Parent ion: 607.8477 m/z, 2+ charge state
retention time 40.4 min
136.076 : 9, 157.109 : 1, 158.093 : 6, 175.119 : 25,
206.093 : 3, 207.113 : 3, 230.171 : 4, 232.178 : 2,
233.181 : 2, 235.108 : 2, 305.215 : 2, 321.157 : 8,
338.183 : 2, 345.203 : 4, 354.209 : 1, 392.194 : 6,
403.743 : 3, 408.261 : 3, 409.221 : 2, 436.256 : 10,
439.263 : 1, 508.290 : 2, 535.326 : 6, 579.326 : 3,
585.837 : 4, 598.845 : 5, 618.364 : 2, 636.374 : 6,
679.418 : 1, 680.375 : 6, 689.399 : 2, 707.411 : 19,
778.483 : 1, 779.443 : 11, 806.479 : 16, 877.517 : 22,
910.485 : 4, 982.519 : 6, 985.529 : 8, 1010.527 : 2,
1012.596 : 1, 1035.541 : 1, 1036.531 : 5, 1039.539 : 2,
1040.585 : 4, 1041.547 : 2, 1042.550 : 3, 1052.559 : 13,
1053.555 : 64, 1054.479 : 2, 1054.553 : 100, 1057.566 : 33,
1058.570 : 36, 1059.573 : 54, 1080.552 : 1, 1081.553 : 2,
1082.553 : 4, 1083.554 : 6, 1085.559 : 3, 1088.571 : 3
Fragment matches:
imm(Y) 136.08
y1-H2O 157.11
y1-NH3 158.09
y1 175.12
whole tag 305.22
y2-NH3 321.16
y2 338.18
y3-NH3 392.19
a1 408.26
y3 409.22
b1 436.26
y4 508.29
b2 535.33
y5 579.33
precursor-H2O++ 598.85
b3-H2O 618.36
b3 636.37
a4 679.42
y6 680.38
b4-H2O 689.40
b4 707.41
a5 778.48
y7 779.44
b5 806.48
b6 877.52
b7 1040.59
Best hit: [TMTpro]-MVTAVAYR
ID confidence: firm, 99%
Formula: C48[13C]7H92N12[15N]2O14S; Precursor mass error: -0.4 ppm; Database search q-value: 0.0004; Observed mass: 1213.681 Da; Peptide ends: one end was not made by the enzyme; Order not fixed by the main ion series: none

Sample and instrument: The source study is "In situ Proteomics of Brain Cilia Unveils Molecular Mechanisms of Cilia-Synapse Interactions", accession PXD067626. Taxonomy: Mus musculus. Conditions of this sample: extract: streptavidin-enriched biotinylated proteins; fraction: fraction 8. Digestion enzyme: trypsin. Tandem mass spectra were obtained by HCD.